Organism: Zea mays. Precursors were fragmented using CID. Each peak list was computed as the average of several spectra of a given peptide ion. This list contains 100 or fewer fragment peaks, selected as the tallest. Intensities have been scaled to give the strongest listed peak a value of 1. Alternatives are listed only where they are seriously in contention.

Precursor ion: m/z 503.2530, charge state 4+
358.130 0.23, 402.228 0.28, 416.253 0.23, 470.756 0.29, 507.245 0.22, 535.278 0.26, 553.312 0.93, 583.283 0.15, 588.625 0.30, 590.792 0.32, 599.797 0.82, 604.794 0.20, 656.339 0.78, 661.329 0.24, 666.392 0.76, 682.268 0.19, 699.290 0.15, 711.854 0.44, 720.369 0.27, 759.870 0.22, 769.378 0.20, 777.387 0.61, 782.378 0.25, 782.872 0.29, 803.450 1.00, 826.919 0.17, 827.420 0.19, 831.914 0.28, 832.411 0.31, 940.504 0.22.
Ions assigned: y3 +QIR (416.25), y4 +H (553.31), y5 +I (666.39), y6 +H (803.45), y6²⁺ (402.23), y7 +H (940.50), y7²⁺ (470.76), y8²⁺ +E (535.28), y9²⁺ +E (599.80), y10²⁺ +L (656.34), y11²⁺ +Q (720.37), y12²⁺ +N (777.39), y13²⁺ +V (826.92), b3 +NDQ (358.13), b6 +VNQ (699.29), y9-H2O²⁺ (590.79), y11-NH3²⁺ (711.85), b6-NH3 (682.27), y13²⁺+i (827.42)
Peptide: NDQVNQLEEHHIHQIR
ID confidence: 99%
Mods: none
Molecular formula: C84H132N30O28
Residues the ladder does not order: N1-Q3, Q14-R16